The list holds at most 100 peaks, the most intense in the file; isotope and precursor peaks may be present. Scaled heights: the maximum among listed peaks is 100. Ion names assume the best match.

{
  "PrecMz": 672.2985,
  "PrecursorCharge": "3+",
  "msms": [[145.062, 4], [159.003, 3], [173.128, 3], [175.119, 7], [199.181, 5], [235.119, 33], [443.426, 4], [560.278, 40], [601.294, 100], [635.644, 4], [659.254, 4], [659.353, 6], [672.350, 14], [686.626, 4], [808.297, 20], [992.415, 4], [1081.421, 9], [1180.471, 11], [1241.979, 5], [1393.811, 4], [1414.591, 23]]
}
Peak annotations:
mz,ion
808.297,y6
1081.421,y8 +C[Carbamidomethyl]L
1180.471,y9 +V
1414.591,y11 +PH
601.294,b5
235.119,internal-PH
Shortlist:
1. RTIDDPHVC[Carbamidomethyl]LPC[Carbamidomethyl]EC[Carbamidomethyl]DK 0.90
Modifications: carbamidomethylation on C9, carbamidomethylation on C12 and carbamidomethylation on C14 | Theoretical neutral mass: 2013.8707 Da | Matched intensity: 64% | Cleavages seen: 4 of 15 | Protein: Laminin subunit beta-1 (lam-1, O44565) | Species: Caenorhabditis elegans | Precursor neutral mass: 2013.874 Da | Residues the ladder does not order: R1-D5, P6-H7, C9-L10, P11-K16

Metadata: The sample material stems from Caenorhabditis elegans. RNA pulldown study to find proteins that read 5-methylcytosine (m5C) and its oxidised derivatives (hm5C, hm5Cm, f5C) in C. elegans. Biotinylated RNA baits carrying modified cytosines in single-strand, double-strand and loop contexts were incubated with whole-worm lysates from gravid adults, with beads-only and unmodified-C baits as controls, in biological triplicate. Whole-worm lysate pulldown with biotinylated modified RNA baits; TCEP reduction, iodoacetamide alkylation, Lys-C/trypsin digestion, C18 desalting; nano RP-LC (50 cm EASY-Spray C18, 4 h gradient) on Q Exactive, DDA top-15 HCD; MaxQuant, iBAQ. Sample conditions: material: whole worm lysate, RNA bait pulldown; time: gravid adult; medium: NGM plates with E. coli HB101. Cleavage enzyme: trypsin. These spectra were measured on Q Exactive. Note that fragments of known charge are reported as if singly charged.